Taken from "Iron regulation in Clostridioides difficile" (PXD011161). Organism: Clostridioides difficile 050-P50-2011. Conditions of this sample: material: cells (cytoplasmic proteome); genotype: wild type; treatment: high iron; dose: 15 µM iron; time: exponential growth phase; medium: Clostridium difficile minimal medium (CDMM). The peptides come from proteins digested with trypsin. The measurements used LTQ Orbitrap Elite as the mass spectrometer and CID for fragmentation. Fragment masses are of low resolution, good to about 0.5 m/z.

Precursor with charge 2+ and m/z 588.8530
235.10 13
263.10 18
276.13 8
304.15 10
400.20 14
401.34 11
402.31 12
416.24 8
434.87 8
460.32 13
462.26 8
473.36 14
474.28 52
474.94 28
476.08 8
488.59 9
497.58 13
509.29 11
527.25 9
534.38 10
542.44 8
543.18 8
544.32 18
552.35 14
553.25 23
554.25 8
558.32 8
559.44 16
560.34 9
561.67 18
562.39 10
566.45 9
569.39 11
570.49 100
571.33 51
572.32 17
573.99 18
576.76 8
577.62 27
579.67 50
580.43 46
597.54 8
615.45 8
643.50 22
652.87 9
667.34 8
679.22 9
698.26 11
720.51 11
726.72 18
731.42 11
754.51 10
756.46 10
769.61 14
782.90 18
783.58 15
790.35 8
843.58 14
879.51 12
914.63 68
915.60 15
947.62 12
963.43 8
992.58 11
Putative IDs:
  YVASIVAVLNK, 99%
PTMs: none; Chemical formula: C55H93N13O15; Precursor error: +0.0 ppm; Intensity explained: 24%; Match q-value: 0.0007; Stretches of unproven order: Y1-V2, V8-K11
Annotation:
a2+: 235.10
b2+: 263.10
y4+: 473.36
b5+: 534.38
y5+: 544.32
parent-H2O++: 579.67
b6-H2O+: 615.45
y6+: 643.50
y7+: 756.46
y8+: 843.58
y9+: 914.63
y9+ iso1: 915.60